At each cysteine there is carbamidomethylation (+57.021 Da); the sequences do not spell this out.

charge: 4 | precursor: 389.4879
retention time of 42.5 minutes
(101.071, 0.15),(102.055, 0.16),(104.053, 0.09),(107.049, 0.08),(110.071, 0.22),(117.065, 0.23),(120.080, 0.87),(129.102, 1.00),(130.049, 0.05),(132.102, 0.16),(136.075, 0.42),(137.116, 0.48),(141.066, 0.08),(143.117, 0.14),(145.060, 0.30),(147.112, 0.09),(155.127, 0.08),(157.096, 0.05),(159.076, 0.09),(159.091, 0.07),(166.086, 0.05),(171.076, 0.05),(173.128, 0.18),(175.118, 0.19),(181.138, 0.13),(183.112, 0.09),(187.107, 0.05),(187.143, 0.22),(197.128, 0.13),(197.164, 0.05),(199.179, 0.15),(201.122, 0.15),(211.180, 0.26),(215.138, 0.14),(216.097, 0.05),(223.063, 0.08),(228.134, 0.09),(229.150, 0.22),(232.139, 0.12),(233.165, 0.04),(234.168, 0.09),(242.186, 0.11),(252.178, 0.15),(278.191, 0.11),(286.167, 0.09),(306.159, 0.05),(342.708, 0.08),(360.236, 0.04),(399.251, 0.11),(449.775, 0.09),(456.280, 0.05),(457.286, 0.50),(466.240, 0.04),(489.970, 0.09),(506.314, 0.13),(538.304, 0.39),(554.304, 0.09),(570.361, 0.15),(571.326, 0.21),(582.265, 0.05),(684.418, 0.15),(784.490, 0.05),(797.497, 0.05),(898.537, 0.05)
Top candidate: SGASLKLTLLNPKGR (confidence 0.99)
Calculated mass: 1553.9253 Da; Error: -1.8 ppm; Share of listed intensity explained: 29%; Backbone bonds with an ion: 13 of 14; Protein match: ATP-citrate synthase (ACLY, P53396); Species: Homo sapiens; Measured neutral mass: 1553.922 Da; Order taken from the database: S4-L5
Fragment matches:
* 457.286 = y4
* 145.060 = b2
* 117.065 = a2
* 229.150 = y4²⁺
* 571.326 = y5
* 175.118 = y1
* 684.418 = y6
* 570.361 = y10²⁺
* 506.314 = y9²⁺
* 232.139 = y2
* 399.251 = y7²⁺
* 554.304 = y5-NH3
* 449.775 = y8²⁺
* 489.970 = y14³⁺
* 286.167 = y5²⁺
* 342.708 = y6²⁺
* 797.497 = y7
* 216.097 = b3
* 898.537 = y8
* 360.236 = y3

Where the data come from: Organism(s): Homo sapiens. The sample: material: cell lysate; method: SILAC, Q Exactive; silac pair: MCF-10A vs MCF-7. For digestion, trypsin was used. Fragmentation was carried out by HCD.